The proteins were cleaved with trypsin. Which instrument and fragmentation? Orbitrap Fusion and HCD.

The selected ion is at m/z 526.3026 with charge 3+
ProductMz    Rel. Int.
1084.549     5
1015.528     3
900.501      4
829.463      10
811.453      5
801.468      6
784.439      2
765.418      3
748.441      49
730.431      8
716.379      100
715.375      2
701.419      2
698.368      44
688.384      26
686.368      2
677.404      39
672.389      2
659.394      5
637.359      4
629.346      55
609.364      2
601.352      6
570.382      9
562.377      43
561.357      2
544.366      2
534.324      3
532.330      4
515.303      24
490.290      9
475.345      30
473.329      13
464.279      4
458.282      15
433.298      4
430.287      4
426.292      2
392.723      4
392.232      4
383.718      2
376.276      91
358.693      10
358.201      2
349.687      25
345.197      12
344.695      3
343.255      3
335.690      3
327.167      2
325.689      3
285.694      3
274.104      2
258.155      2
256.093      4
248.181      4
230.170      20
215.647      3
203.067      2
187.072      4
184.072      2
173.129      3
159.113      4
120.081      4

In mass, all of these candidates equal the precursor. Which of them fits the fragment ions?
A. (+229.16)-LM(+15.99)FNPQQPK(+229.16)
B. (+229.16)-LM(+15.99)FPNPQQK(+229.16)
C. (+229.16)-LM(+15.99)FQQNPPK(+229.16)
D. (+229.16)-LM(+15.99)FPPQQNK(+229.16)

Option C.

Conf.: almost certain, 99%
Annotated peaks:
ion	m/z
y1	376.276
cleaved tag	230.170
y2	473.329
b2	490.290
y3	570.382
imm. F	120.081
b3	637.359
y3 2+	285.694
b1	343.255
b4	765.418
a3	609.364
b2-CH4SO	426.292
b4-CH4SO	701.419